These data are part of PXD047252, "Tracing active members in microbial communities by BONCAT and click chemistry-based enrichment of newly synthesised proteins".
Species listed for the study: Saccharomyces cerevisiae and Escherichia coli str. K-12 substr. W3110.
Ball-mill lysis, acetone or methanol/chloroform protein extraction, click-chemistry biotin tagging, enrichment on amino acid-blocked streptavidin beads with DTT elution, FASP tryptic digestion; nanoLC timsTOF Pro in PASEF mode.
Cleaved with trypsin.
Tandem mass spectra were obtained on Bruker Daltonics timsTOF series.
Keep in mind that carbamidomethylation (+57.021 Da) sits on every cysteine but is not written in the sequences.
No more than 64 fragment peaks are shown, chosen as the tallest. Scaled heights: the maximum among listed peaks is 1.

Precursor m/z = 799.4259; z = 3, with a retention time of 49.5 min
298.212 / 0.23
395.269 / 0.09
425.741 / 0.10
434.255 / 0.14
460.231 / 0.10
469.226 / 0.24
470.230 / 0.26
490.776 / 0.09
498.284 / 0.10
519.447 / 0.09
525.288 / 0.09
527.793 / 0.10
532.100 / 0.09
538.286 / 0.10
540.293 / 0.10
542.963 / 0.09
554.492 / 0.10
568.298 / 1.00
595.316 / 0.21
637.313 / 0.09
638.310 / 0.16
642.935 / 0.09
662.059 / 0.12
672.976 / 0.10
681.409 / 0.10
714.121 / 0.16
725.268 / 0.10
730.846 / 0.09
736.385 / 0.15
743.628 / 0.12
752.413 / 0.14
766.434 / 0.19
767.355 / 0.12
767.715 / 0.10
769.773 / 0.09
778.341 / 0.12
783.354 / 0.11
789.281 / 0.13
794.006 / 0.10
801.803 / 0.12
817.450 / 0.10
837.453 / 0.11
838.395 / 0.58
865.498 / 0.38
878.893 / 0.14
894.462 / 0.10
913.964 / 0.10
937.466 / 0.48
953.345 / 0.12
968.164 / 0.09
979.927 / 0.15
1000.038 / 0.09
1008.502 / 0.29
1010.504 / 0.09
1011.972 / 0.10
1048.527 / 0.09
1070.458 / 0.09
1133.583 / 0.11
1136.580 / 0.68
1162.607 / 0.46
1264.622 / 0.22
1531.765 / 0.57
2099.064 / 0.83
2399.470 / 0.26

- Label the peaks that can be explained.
  - 638.310: y5
- 767.355: y6 +E
- 838.395: y7 +A
- 937.466: y8 +V
- 469.226: y8(2+)
- 1008.502: y9 +A
- 1136.580: y10 +Q
- 1264.622: y11 +Q
- 1531.765: y14 +PAV
- 2099.064: y19
- 298.212: b3 +ALI
- 395.269: b4 +P
- 766.434: b7 +EEL
- 865.498: b8 +V
- 460.231: y8-H2O(2+)
- 568.298: int(PEELV)
- 595.316: int(PAVQQA)

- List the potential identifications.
  * ALIPEELVPAVQQAVAEQYEAK, 99%

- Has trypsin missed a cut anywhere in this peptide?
  It has none.